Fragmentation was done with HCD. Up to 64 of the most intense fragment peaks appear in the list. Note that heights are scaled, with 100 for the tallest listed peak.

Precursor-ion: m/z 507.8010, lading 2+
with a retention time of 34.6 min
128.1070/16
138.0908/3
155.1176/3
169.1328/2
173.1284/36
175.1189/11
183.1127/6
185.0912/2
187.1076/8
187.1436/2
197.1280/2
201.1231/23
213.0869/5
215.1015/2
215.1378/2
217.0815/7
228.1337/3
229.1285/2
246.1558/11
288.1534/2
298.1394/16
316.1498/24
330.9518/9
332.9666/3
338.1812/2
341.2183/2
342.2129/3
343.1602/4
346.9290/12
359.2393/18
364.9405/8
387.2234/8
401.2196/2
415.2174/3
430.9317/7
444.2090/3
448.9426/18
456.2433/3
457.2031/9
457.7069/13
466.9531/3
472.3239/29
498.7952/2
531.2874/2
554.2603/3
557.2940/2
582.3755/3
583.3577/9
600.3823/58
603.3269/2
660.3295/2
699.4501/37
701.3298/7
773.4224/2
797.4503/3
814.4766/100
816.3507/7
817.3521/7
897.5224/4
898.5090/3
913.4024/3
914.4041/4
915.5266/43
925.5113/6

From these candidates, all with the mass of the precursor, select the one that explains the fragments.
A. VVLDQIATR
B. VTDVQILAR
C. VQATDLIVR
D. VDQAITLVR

Select B (VTDVQILAR). b and y ions matched to peaks: 2 for A, 11 for B, 3 for C and 4 for D.

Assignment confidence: 0.99
Fragment ions:
173.1284 a2
175.1189 y1
183.1127 b2-H2O
187.1076 internal DV-CO
201.1231 b2
215.1015 internal DV
217.0815 internal TD
228.1337 internal VQ
229.1285 y2-NH3
246.1558 y2
288.1534 a3
298.1394 b3-H2O
316.1498 b3
341.2183 internal VQI
342.2129 y3-NH3
343.1602 internal DVQ
359.2393 y3
387.2234 a4
415.2174 b4
444.2090 internal TDVQ
456.2433 internal DVQI
472.3239 y4
498.7952 precursor-H2O++
583.3577 y5-NH3
600.3823 y5
699.4501 y6
797.4503 y7-NH3
814.4766 y7
897.5224 y8-H2O
915.5266 y8